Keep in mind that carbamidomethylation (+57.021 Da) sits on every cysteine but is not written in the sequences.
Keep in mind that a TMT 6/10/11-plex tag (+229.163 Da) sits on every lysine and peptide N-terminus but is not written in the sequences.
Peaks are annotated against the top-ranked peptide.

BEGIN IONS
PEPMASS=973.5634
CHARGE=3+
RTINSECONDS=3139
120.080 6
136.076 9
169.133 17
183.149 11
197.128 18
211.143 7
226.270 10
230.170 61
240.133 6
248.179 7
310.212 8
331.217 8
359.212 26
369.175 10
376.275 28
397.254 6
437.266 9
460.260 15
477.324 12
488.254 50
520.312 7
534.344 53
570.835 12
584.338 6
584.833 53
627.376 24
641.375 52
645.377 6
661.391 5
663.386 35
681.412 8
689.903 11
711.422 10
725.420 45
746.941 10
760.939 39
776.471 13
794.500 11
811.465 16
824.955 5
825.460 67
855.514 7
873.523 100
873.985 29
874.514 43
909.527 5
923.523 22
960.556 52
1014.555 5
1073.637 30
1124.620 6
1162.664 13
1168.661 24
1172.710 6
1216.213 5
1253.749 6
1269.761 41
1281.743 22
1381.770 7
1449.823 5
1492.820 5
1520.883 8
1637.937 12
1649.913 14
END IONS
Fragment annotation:
169.133 → int(PV-CO)
183.149 → int(LP-CO)
197.128 → int(PV)
211.143 → int(LP)
230.170 → whole tag
240.133 → int(PAA)
310.212 → int(PVL)
331.217 → a1
359.212 → b1
369.175 → int(PAAE)
376.275 → y1
437.266 → y6^2
460.260 → a2
477.324 → y2
488.254 → b2
520.312 → b5^2
534.344 → y3
584.833 → b6^2
641.375 → b7^2
645.377 → y4-H2O
663.386 → y4
681.412 → int(EPPK)
689.903 → b8^2
725.420 → b9^2
760.939 → b10^2
776.471 → y5
794.500 → int(PPKEL)
825.460 → b11^2
855.514 → y6-H2O
873.523 → y6
873.985 → b12^2
923.523 → b13^2
960.556 → y7
1073.637 → y8
1168.661 → b6
1172.710 → y9
1216.213 → y19^2
1253.749 → a7
1269.761 → y10
1281.743 → b7
1381.770 → y11-NH3
1449.823 → b9
1520.883 → b10
1637.937 → y14
1649.913 → b11
Best match: EEPPKELPAAEPVLSPLEGTK
Reliability: 0.99
Formula: C124[13C]12H223N26[15N]3O40
Theoretical neutral mass: 2917.6621 Da
Precursor error: +2.2 ppm
Explained intensity: 84%
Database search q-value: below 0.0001
From protein: Polymerase delta-interacting protein 3 (POLDIP3, Q9BY77)
Protein's organism: Homo sapiens
Order not shown by the fragments: P3-K5

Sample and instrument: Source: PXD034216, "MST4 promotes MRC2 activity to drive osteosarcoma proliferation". Organism of origin: Homo sapiens. The sample: strain: SaOS-2; material: osteosarcoma cells; tmt mix: MST4 overexpression and empty vector control, three replicates each. Cleavage enzyme: trypsin. Fragmentation: HCD; instrument: Orbitrap Fusion.